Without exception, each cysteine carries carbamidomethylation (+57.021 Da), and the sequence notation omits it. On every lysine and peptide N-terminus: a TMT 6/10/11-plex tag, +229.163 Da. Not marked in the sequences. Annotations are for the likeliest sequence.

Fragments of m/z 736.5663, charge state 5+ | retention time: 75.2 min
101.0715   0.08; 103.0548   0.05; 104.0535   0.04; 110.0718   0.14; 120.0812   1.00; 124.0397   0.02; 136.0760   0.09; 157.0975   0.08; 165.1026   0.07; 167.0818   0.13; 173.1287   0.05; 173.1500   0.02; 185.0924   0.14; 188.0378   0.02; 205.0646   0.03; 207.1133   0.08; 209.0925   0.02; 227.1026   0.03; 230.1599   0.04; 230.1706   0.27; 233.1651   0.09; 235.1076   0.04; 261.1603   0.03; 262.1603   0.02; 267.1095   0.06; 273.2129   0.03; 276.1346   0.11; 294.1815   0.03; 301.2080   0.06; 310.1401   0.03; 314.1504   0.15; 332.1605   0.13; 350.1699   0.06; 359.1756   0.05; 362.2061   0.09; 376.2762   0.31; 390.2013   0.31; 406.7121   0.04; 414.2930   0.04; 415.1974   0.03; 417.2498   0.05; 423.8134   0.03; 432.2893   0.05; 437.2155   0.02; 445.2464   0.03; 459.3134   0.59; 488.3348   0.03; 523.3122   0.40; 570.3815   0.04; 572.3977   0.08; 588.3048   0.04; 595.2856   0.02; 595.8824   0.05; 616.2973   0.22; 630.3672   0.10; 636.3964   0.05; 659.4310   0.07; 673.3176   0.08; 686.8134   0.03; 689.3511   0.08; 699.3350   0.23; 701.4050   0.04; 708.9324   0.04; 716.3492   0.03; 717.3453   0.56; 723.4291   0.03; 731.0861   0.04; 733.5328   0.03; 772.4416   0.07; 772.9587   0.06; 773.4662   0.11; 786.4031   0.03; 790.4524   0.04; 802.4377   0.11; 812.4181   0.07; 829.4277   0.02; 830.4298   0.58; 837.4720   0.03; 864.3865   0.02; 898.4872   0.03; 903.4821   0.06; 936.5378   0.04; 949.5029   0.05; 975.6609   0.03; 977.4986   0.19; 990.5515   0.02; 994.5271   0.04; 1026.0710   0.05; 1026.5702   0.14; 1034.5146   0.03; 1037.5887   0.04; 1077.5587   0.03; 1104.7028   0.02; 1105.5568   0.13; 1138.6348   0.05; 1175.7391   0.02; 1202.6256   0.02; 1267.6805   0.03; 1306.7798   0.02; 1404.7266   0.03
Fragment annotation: 376.2762 [y1 +K] | 523.3122 [y2 +M(ox)] | 262.1603 [y2++] | 636.3964 [y3 +I] | 723.4291 [y4 +S] | 837.4720 [y5 +N] | 390.2013 [b1 +C] | 616.2973 [b3 +PE] | 717.3453 [b4 +T] | 830.4298 [b5 +L] | 977.4986 [b6 +F] | 1105.5568 [b7 +Q] | 459.3134 [y2-CH4SO] | 230.1599 [y2-CH4SO++] | 572.3977 [y3-CH4SO] | 659.4310 [y4-CH4SO] | 936.5378 [y6-CH4SO] | 1037.5887 [y7-CH4SO] | 1138.6348 [y8-CH4SO] | 1267.6805 [y9-CH4SO] | 1404.7266 [y10-CH4SO] | 699.3350 [b4-H2O] | 812.4181 [b5-H2O] | 362.2061 [a1] | 588.3048 [a3] | 689.3511 [a4] | 802.4377 [a5] | 949.5029 [a6] | 1077.5587 [a7] | 157.0975 [internal PS-CO] | 167.0818 [internal PS-H2O] | 185.0924 [internal PS] | 205.0646 [internal GM(ox)] | 207.1133 [internal SF-CO] | 209.0925 [internal PE-H2O] | 227.1026 [internal PE] | 233.1651 [internal LF-CO] | 235.1076 [internal SF] | 261.1603 [internal LF] | 267.1095 [internal HE] | 276.1346 [internal FQ] | 314.1504 [internal PSF-H2O] | 332.1605 [internal PSF] | 437.2155 [internal GIHE] | 445.2464 [internal PSFI] | 101.0715 [imm Q] | 104.0535 [imm M] | 110.0718 [imm H] | 120.0812 [imm F] | 136.0760 [imm Y] | 230.1706 [intact tag]
Best match: CPETLFQPSFIGM(ox)ESAGIHETTYNSIM(ox)K (90%)
PTMs: oxidation on M13 and oxidation on M27 | Precursor error: +3.5 ppm | Bonds covered: 11 of 27 | Precursor neutral mass: 3677.795 Da
Probable second peptide in the scan: AITDAAMMAEELKK (3+), giving 414.2930 [b2] | 630.3672 [b4] | 701.4050 [b5] | 733.5328 [y2] | 772.4416 [b6] | 903.4821 [b7] | 975.6609 [y4] | 1104.7028 [y5] | 1175.7391 [y6] | 1306.7798 [y7]

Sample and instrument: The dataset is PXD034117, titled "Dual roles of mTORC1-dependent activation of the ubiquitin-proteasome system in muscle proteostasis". Source organism: Mus musculus. Conditions of this sample: material: skeletal muscle. The proteins underwent trypsin digestion. The instrument was Q Exactive HF.